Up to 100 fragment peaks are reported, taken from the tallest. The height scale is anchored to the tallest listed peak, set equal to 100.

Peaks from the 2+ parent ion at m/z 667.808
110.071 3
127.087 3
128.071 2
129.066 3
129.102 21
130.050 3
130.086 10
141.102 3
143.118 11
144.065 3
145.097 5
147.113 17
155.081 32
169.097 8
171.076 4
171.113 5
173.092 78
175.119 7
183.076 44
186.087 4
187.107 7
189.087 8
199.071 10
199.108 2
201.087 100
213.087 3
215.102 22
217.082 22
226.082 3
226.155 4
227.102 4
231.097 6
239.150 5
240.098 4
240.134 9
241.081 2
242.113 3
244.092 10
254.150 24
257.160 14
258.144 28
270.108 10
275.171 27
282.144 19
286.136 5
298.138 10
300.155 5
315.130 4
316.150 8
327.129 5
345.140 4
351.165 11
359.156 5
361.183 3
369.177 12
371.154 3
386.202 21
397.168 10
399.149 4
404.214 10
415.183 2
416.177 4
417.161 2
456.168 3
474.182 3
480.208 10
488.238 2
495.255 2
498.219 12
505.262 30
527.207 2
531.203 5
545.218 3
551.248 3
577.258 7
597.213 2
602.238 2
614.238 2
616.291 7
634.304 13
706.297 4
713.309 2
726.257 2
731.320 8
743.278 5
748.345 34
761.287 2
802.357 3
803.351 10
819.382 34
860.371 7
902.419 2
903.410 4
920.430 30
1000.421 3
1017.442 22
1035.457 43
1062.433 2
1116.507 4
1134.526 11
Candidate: EAVDTANETEQK (99%)
Modifications: none; Chemical formula: C53H87N15O25; Calculated monoisotopic mass: 1333.5998 Da; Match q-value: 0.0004; Neutral mass: 1333.601 Da; Residues whose order the peaks leave open: E1-A2
Labelled peaks:
* 201.09 = b2+
* 173.09 = a2+
* 183.08 = b2-H2O+
* 1035.46 = y9+
* 748.35 = y6+
* 819.38 = y7+
* 505.26 = y4+
* 920.43 = y8+
* 258.14 = y2-NH3+
* 275.17 = y2+
* 217.08 = int DT
* 215.10 = int VD
* 1017.44 = y9-H2O+
* 129.10 = y1-H2O+
* 386.20 = y3-H2O+
* 282.14 = b3-H2O+
* 147.11 = y1+
* 257.16 = y2-H2O+
* 634.30 = y5+
* 498.22 = b5-H2O+
* 143.12 = int AV-CO
* 1134.53 = y10+
* 404.21 = y3+
* 130.09 = y1-NH3+
* 244.09 = int NE
* 298.14 = int VDT-H2O
* 199.07 = int DT-H2O
* 397.17 = b4-H2O+
* 189.09 = int DT-CO
* 316.15 = int VDT
* 731.32 = y6-NH3+
* 187.11 = int VD-CO
* 616.29 = y5-H2O+
* 231.10 = int ET
* 171.11 = int AV
* 359.16 = int TEQ
* 300.16 = b3+
* 327.13 = int NET-H2O
* 1116.51 = y10-H2O+
* 416.18 = int TANE
* 315.13 = int ANE
* 345.14 = int NET
* 903.41 = y8-NH3+
* 186.09 = int AN
* 213.09 = int ET-H2O
* 802.36 = y7-NH3+
* 474.18 = int NETE
* 226.08 = int NE-H2O
* 488.24 = y4-NH3+
* 902.42 = y8-H2O+
* 415.18 = b4+

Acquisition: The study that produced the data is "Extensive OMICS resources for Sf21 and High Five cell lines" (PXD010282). The study's record names Spodoptera frugiperda and Trichoplusia ni. The sample: strain: Sf21; material: cells; extract: tryptic peptides, high pH reversed-phase prefractionated; method: MaxQuant Andromeda peak list, HCD FTMS. Peptides were produced with trypsin as the protease. Where isotope peaks gave a fragment's charge, it was converted to its singly charged m/z.